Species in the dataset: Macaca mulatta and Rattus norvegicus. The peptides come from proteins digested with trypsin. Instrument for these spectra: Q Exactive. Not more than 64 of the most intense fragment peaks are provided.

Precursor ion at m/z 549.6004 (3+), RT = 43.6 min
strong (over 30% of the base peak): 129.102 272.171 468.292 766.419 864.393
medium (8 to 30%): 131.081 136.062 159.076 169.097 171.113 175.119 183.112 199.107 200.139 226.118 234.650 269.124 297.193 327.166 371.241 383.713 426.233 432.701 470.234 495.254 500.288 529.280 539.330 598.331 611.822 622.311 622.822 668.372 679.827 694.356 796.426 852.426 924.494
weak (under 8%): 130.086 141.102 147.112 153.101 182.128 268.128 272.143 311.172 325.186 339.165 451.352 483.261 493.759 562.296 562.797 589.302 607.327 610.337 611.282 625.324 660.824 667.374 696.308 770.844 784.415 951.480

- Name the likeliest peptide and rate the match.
  TPQVGAASAPAKES(ph)PR
Posterior probability: 0.99

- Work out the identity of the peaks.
  y1 175.119, y2 272.171, y5 696.308, y7 864.393, y7 2+ 432.701, y12 2+ 611.282, y13 2+ 660.824, b2 199.107, b3 327.166, b4 426.233, b5 483.261, b7 625.324, b11 951.480, y4-H3PO4 470.234, y5-H3PO4 598.331, y7-H3PO4 766.419, y7-H3PO4 2+ 383.713, y9-H3PO4 924.494, y12-H3PO4 2+ 562.296, y13-H3PO4 2+ 611.822, b7-H2O 607.327, b8-H2O 694.356, a2 171.113, AS-CO internal 131.081, AP-CO internal 141.102, AS internal 159.076, AP internal 169.097, AK internal 200.139, PQ internal 226.118, PAK internal 297.193, PQV internal 325.186, y12-H3PO4 2+ iso1 562.797

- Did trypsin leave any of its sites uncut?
  After K12; 1 in total.

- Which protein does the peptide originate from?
  Treacle ribosome biosis factor 1 (TCOF1, A0A5F8AIZ1, Macaca mulatta), residues 444 to 459 (other genes whose proteins hold it: 1).

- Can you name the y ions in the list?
  y1, y2, y5, y7, y12 and y13.